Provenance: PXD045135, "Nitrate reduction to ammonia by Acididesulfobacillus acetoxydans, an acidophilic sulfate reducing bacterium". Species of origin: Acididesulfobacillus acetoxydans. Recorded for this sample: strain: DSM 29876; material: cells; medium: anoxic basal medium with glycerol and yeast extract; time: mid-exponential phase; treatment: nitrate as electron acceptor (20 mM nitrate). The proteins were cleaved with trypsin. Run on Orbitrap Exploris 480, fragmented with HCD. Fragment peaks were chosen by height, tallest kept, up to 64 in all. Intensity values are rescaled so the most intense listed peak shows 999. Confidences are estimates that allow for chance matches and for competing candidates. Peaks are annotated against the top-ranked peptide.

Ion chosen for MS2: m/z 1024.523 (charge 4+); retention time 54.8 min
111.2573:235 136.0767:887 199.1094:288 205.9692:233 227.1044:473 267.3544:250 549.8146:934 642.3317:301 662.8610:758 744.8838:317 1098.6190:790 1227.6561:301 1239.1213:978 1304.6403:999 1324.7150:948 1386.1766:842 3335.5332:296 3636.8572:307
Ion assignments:
1098.6190  y10
549.8146  y10^2
1227.6561  y11
1324.7150  y12
662.8610  y12^2
1239.1213  b24^2
1304.6403  b25^2
1386.1766  b26^2
199.1094  internal PE-CO
227.1044  internal PE
136.0767  immonium Y
Best hit: DLERDAALAAEAGVALLFHPSAEEMYPEPNLTQIEVGK
Conf.: 60%
Precursor neutral mass: 4094.063 Da